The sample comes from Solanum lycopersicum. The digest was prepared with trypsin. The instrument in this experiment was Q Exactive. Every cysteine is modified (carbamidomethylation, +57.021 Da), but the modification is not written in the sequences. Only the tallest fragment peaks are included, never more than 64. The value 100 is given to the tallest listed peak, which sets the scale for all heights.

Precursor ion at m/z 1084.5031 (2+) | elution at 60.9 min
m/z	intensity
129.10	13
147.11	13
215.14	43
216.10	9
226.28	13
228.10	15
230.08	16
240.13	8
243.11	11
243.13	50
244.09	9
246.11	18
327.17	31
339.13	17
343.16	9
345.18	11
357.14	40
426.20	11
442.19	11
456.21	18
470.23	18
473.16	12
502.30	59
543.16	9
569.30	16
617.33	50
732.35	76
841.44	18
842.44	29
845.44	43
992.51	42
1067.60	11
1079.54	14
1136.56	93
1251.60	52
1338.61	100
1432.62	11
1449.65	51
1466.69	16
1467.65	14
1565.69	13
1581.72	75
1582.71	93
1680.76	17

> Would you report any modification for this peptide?
None.

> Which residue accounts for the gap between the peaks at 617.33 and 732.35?
The two peaks differ by 115.02; this matches aspartate (D), residue mass 115.03.

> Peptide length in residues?
The peptide is 20 residues long.

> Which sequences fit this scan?
IESGTVDQSDGSFLDDNQIK
Confidence: 0.99

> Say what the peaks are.
1338.61 -> y12 | 1582.71 -> y14 isotope | 1136.56 -> y10 | 732.35 -> y6 | 1581.72 -> y14 | 502.30 -> y4 | 1251.60 -> y11 | 1449.65 -> y13-NH3 | 617.33 -> y5 | 243.13 -> b2 | 845.44 -> y7 | 215.14 -> a2 | 992.51 -> y8 | 246.11 -> internal-SGT | 470.23 -> b5-H2O | 1680.76 -> y15 | 569.30 -> b6-H2O | 1466.69 -> y13 | 230.08 -> internal-DN | 228.10 -> internal-SGT-H2O | 1079.54 -> y9 | 147.11 -> y1 | 129.10 -> y1-H2O | 473.16 -> internal-DDNQ | 243.11 -> internal-NQ | 345.18 -> internal-SGTV | 343.16 -> internal-VDQ | 216.10 -> internal-QS | 244.09 -> internal-DQ

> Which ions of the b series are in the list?
b2.

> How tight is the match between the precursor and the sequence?
Theoretical m/z = 1084.5031, thus error = 0.0 ppm.

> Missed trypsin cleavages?
There are none.

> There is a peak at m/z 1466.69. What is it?
The signal at m/z 1466.69 corresponds to y13, namely the last 13 residues (QSDGSFLDDNQIK), charge 1+.